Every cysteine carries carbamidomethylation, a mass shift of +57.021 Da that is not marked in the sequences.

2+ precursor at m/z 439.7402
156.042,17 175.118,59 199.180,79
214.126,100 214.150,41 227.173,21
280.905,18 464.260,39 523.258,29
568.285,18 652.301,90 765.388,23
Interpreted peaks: y1 (175.118), y4 (523.258), y5 (652.301), y6 (765.388), b2 (227.173), a2 (199.180)
Assignment: LLENFSR, 99%
Mods: none
Monoisotopic mass: 877.4658 Da
Mass error: +0.1 ppm
Bond coverage: 4 of 6
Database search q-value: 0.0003
Source protein: Putative non-heme bromoperoxidase BpoC (bpoC, P9WNH1)
Taxon: Mycobacterium tuberculosis
Order not fixed by the main ion series: N4-S6

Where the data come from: Sampled organism(s): Mycobacterium tuberculosis. Sample details: material: cells; medium: Middlebrook 7H9 with OADC; extract: whole-cell lysate, in-gel trypsin digest. Digestion enzyme: trypsin. Spectrometer: Q Exactive.